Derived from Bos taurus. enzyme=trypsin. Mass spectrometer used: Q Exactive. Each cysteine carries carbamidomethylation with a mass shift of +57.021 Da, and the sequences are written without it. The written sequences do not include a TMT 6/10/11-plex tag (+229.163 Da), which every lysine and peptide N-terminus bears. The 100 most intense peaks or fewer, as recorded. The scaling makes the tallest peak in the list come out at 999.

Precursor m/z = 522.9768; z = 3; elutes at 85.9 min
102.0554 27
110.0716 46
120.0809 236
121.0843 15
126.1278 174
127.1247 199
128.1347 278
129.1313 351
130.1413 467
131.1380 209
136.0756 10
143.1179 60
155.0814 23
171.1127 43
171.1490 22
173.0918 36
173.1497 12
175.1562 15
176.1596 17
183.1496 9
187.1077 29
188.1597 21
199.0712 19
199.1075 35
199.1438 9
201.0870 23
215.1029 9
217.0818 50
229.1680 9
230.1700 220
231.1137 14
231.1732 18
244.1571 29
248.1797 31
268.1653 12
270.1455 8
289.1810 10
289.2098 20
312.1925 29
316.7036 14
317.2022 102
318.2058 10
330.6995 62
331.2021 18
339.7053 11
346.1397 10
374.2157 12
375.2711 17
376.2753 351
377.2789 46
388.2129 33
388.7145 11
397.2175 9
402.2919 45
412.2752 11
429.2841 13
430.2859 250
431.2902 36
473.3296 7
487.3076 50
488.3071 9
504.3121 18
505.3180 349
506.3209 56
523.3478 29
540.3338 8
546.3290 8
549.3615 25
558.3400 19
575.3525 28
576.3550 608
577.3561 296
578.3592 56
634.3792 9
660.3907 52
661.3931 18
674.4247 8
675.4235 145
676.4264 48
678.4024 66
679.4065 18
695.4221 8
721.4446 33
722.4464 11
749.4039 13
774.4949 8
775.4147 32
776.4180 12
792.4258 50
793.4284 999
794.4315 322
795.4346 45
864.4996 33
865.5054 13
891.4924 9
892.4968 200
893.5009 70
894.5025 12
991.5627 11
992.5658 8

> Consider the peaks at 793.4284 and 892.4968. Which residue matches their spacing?
Here the gap is 99.0684, a match for valine (V) with its residue mass of 99.0684.

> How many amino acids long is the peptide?
Number of residues: 10.

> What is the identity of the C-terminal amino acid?
Lysine, K.

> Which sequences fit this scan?
1. SLFTDVVAEK (prob. 99%)

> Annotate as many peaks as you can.
793.4284 -> b5, 576.3550 -> y3, 130.1413 -> tag reporter, 129.1313 -> tag reporter, 376.2753 -> y1, 505.3180 -> y2, 794.4315 -> b5 isotope, 577.3561 -> y3 isotope, 128.1347 -> tag reporter, 430.2859 -> b2, 120.0809 -> Imm-F, 230.1700 -> intact tag, 131.1380 -> tag reporter, 892.4968 -> b6, 127.1247 -> tag reporter, 126.1278 -> tag reporter, 675.4235 -> y4, 317.2022 -> b1, 893.5009 -> b6 isotope, 678.4024 -> b4, 143.1179 -> internal VA-CO, 578.3592 -> y3 2nd isotope, 506.3209 -> y2 isotope, 660.3907 -> b4-H2O, 487.3076 -> y2-H2O, 217.0818 -> internal TD, 676.4264 -> y4 isotope, 377.2789 -> y1 isotope, 402.2919 -> a2, 795.4346 -> b5 2nd isotope, 171.1127 -> internal VA, 431.2902 -> b2 isotope, 173.0918 -> internal AE-CO, 864.4996 -> a6, 775.4147 -> b5-H2O, 187.1077 -> internal DV-CO, 244.1571 -> y2-H2O²⁺, 102.0554 -> Imm-E, 549.3615 -> a3, 201.0870 -> internal AE, 171.1490 -> internal VV-CO, 289.2098 -> a1, 558.3400 -> y3-H2O, 199.0712 -> internal TD-H2O, 231.1732 -> intact tag isotope, 661.3931 -> b4-H2O isotope, 679.4065 -> b4 isotope, 121.0843 -> Imm-F isotope, 865.5054 -> a6 isotope, 894.5025 -> b6 2nd isotope, 776.4180 -> b5-H2O isotope, 412.2752 -> b2-H2O, 991.5627 -> b7, 318.2058 -> b1 isotope, 215.1029 -> internal DV, 199.1438 -> internal VV, 488.3071 -> y2-H2O isotope, 992.5658 -> b7 isotope, 774.4949 -> y5

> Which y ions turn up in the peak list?
y1, y2, y3, y4 and y5.

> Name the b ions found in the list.
b1, b2, b4, b5, b6 and b7.

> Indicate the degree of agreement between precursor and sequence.
By calculation the m/z is 522.9763, which means an error of +1.0 ppm.